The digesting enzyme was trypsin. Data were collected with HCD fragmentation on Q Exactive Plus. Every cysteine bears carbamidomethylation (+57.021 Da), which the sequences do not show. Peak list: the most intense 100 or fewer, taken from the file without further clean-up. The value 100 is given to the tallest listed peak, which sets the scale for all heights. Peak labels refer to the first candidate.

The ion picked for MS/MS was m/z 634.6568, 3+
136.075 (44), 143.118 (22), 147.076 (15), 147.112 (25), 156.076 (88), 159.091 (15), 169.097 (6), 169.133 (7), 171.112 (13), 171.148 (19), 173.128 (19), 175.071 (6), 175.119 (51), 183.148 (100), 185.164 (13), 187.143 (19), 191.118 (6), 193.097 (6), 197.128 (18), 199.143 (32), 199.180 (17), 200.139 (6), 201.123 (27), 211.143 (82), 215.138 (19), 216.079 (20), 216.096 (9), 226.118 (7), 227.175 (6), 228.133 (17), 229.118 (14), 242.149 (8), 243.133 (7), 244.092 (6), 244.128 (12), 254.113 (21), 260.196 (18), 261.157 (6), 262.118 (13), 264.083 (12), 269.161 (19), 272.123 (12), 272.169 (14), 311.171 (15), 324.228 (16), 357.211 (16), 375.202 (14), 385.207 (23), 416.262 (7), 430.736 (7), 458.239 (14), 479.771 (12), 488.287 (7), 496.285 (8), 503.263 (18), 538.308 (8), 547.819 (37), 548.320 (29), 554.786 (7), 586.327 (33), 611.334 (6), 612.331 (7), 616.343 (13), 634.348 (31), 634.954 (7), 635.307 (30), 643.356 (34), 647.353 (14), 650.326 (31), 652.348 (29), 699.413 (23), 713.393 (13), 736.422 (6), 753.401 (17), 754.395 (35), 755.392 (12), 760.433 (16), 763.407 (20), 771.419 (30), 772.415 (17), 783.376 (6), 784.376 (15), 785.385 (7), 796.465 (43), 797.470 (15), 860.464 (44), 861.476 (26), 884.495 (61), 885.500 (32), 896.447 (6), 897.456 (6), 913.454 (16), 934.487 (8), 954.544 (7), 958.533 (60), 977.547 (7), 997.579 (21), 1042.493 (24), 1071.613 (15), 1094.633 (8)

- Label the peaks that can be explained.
  a(2) 183.148
b(2) 211.143
y(1) 175.119
y(7) 860.464
y(7)-CH4SO 796.465
y(5)-CH4SO 586.327
y(5) 650.326
b(6) 652.348
b(9) 1042.493
y(6)-CH4SO 699.413
y(6) 763.407
b(8) 913.454
internal PVN 311.171
y(7)-CH4SO iso1 797.470
internal PVNF 458.239
b(5) 538.308
y(3) 416.262
y(7)²⁺ 430.736

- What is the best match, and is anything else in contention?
  IPMPVNFNEPLSM[Oxidation]LQR, probability 99%

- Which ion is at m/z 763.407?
  m/z 763.407 represents y(6), namely the last 6 residues (LSMLQR), charge 1+.